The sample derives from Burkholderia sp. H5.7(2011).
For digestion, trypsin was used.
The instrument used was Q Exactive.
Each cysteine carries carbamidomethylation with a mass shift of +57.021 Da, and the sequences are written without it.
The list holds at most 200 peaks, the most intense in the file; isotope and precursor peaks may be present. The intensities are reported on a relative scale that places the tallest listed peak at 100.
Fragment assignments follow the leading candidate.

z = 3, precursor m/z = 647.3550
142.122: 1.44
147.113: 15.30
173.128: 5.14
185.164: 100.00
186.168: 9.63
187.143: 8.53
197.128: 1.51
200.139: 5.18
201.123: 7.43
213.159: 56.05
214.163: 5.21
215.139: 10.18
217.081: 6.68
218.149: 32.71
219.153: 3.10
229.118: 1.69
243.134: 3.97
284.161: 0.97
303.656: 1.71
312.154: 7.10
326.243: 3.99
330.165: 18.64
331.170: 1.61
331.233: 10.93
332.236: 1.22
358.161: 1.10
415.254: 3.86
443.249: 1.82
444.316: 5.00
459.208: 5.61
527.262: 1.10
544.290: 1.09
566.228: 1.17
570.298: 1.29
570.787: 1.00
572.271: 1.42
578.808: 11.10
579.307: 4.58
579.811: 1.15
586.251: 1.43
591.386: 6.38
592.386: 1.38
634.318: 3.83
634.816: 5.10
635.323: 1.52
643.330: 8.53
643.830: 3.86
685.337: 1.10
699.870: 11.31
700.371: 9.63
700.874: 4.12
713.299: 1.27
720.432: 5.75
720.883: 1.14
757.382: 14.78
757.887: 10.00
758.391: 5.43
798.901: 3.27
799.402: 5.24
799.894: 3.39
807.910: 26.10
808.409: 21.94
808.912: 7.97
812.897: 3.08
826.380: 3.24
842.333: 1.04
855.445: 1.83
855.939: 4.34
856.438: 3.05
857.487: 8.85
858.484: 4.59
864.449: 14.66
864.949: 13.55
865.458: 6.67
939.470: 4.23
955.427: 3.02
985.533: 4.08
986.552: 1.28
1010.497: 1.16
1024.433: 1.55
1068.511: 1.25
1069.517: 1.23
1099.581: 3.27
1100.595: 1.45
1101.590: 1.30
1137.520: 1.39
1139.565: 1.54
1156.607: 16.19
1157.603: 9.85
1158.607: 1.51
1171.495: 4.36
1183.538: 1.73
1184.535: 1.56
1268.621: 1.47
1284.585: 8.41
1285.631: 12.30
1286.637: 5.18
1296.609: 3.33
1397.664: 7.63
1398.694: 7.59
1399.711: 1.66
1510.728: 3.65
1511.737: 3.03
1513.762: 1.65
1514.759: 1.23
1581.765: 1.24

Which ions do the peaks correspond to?
147.113: y1; 218.149: y2; 331.233: y3; 444.316: y4; 591.386: y5; 720.432: y6; 857.487: y7; 1099.581: y9; 1156.607: y10; 578.808: y10++; 643.330: y11++; 699.870: y12++; 1513.762: y13; 757.382: y13++; 807.910: y14++; 864.449: y15++; 213.159: b2; 326.243: b3; 200.139: y2-H2O; 201.123: y2-NH3; 570.298: y10-NH3++; 1268.621: y11-NH3; 634.318: y11-H2O++; 634.816: y11-NH3++; 798.901: y14-H2O++; 799.402: y14-NH3++; 855.445: y15-H2O++; 855.939: y15-NH3++; 185.164: a2; 187.143: internal IT-CO; 197.128: internal IT-H2O; 215.139: internal IT; 217.081: internal TD; 229.118: internal DL; 243.134: internal LE; 312.154: internal ITD-H2O; 330.165: internal ITD; 358.161: internal DLE; 443.249: internal ITDL; 459.208: internal TDLE; 527.262: internal HEFL; 186.168: a2 M+1; 214.163: b2 M+1; 219.153: y2 M+1; 331.170: internal ITD M+1; 332.236: y3 M+1; 579.307: y10++ M+1; 579.811: y10++ M+2; 592.386: y5 M+1; 635.323: y11-NH3++ M+1; 643.830: y11++ M+1; 700.371: y12++ M+1; 700.874: y12++ M+2; 757.887: y13++ M+1; 758.391: y13++ M+2; 808.409: y14++ M+1; 808.912: y14++ M+2; 856.438: y15-NH3++ M+1; 858.484: y7 M+1; 864.949: y15++ M+1; 865.458: y15++ M+2; 1157.603: y10 M+1; 1158.607: y10 M+2; 1514.759: y13 M+1

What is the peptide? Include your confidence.
LVITDLEGNQHEFLIAK (firm, 99%)

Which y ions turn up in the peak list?
y1, y2, y3, y4, y5, y6, y7, y9, y10, y11, y12, y13, y14 and y15.

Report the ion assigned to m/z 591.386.
The annotation at m/z 591.386 is y5, which stands for the last 5 residues (FLIAK), charge 1+.